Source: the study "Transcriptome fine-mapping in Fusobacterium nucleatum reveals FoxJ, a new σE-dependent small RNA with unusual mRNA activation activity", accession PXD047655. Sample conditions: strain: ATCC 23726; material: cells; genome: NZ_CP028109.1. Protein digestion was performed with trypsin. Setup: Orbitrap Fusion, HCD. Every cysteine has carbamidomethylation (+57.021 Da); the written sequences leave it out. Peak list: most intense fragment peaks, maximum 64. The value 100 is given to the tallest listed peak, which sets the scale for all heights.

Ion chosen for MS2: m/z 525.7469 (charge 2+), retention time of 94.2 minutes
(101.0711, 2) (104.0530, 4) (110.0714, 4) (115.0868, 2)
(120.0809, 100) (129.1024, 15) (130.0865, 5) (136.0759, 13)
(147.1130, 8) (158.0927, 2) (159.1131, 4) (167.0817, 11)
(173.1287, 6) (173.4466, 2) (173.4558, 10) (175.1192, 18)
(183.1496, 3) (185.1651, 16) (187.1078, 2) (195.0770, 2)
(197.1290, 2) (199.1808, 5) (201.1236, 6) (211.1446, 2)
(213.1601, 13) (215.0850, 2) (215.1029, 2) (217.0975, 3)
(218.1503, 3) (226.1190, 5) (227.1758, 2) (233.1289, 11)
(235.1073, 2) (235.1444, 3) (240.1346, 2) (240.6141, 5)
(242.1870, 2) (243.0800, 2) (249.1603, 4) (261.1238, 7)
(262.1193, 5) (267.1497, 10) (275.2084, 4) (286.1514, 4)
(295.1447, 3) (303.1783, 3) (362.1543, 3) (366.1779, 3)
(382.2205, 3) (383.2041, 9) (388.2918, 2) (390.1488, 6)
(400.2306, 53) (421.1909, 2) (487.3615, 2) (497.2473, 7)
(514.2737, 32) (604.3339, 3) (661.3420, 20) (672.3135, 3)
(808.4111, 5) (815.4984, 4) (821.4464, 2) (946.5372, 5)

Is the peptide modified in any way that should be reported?
Yes. Modification(s): cyclisation to pyroglutamate on the N-terminus.

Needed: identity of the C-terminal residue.
R, that is, arginine.

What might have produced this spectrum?
[Gln->pyro-Glu]-QMFFNPQR
Probability correct: 99%

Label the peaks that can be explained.
  101.0711 Imm-Q
  104.0530 Imm-M
  120.0809 Imm-F
  158.0927 y1-NH3
  175.1192 y1
  215.0850 a2
  226.1190 PQ internal
  243.0800 b2
  262.1193 FN internal
  267.1497 FF-CO internal
  286.1514 y2-NH3
  295.1447 FF internal
  303.1783 y2
  362.1543 a3
  382.2205 y3-H2O
  383.2041 y3-NH3
  390.1488 b3
  400.2306 y3
  497.2473 y4-NH3
  514.2737 y4
  661.3420 y5
  808.4111 y6

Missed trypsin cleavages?
No missed sites.

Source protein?
DNA-directed RNA polymerase subunit beta (rpoB, Q8RHI6), residues 343 to 350.